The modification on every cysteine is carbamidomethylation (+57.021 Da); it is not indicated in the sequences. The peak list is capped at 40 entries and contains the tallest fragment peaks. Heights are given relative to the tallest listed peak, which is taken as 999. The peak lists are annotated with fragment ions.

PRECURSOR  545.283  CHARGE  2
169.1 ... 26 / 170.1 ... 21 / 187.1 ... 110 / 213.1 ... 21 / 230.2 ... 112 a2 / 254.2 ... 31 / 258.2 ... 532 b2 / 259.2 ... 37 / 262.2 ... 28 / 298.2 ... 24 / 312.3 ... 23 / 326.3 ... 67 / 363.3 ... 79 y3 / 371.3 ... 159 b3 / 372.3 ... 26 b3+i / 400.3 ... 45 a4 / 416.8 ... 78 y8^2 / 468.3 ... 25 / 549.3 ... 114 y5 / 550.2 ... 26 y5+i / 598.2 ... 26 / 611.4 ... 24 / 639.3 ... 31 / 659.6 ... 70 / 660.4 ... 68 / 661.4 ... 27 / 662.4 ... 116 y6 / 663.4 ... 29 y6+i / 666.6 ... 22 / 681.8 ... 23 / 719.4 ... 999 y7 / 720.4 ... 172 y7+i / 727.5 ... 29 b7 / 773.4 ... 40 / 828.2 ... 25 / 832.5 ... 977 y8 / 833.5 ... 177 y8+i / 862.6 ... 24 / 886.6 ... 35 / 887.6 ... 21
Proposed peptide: AWLGLGESEK
Estimated probability: 99%
Calculated mass: 1088.5502 Da
Intensity explained: 81%
Bond coverage: 5 of 9
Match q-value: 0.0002
Observed mass: 1088.551 Da
Order not fixed by the main ion series: A1-W2, G6-E7, S8-K10

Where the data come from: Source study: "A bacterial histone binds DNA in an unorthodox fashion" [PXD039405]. Conditions of this sample: organism: Bdellovibrio bacteriovorus; material: cells; extract: sucrose gradient top fraction (soluble cytosolic proteins); method: LTQ Orbitrap Velos, CID, 120 min stepped gradient. Protease used: trypsin. Fragmented using CID. Expect fragment mass errors of up to 0.5 m/z.